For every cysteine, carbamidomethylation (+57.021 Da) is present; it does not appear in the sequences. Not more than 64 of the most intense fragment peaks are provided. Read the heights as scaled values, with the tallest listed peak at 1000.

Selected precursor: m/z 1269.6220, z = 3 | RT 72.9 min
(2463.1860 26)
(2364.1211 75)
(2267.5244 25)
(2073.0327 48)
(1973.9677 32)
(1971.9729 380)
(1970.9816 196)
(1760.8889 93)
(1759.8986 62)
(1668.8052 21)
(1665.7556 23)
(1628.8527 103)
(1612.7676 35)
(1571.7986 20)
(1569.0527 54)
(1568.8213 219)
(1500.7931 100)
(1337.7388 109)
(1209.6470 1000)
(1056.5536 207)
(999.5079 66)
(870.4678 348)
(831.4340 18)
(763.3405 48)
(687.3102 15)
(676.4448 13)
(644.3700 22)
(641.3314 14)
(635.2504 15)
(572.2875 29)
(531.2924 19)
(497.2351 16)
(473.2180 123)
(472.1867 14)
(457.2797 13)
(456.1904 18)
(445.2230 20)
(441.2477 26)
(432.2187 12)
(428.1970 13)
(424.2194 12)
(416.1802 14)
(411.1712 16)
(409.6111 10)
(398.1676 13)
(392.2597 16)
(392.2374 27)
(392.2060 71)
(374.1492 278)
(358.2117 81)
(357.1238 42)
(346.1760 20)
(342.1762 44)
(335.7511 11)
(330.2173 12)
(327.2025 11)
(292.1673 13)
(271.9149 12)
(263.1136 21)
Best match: MNQVVDQATPFIVGSFTPDMGAYKPIEPEIVQER
Probability: 90%
Modifications: none
Monoisotopic mass: 3805.8695 Da
Error: -6.7 ppm
Bond coverage: 18 of 33
From protein: Spectrin beta chain (A0A3Q0KNV9)
Residues the ladder does not order: M1-Q3, Q7-I12, G14-F16, P18-D19, G21-A22, P25-I26, P28-E29, Q32-R34
Peak annotations:
| m/z | ion |
|---|---|
| 292.17 | internal YK |
| 327.20 | internal QVV |
| 342.18 | internal NQV |
| 346.18 | internal TPF |
| 357.12 | b3-NH3 |
| 358.21 | internal PFI |
| 374.15 | b3 |
| 432.22 | y3 |
| 441.25 | internal NQVV |
| 445.22 | a4 |
| 456.19 | b4-NH3 |
| 457.28 | internal PFIV |
| 472.19 | internal PDMGA |
| 473.22 | b4 |
| 531.29 | y4 |
| 572.29 | b5 |
| 635.25 | internal PDMGAY |
| 644.37 | y5 |
| 687.31 | b6 |
| 870.47 | y7 |
| 999.51 | y8 |
| 1209.65 | y10 |
| 1337.74 | y11 |
| 1500.79 | y12 |
| 1628.85 | y14 |
| 1759.90 | y15 |
| 1760.89 | y15 13C |
| 1971.97 | y17 |
| 2073.03 | y18 |
| 2364.12 | y21 |
| 2463.19 | y22 |

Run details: Species of origin: Schistosoma mansoni. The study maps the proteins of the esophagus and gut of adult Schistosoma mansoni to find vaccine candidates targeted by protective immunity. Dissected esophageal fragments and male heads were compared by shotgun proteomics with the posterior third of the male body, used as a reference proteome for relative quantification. Experimental condition: material: esophageal fragment; time: adult, 45 days after mouse infection. The peptides come from proteins digested with trypsin.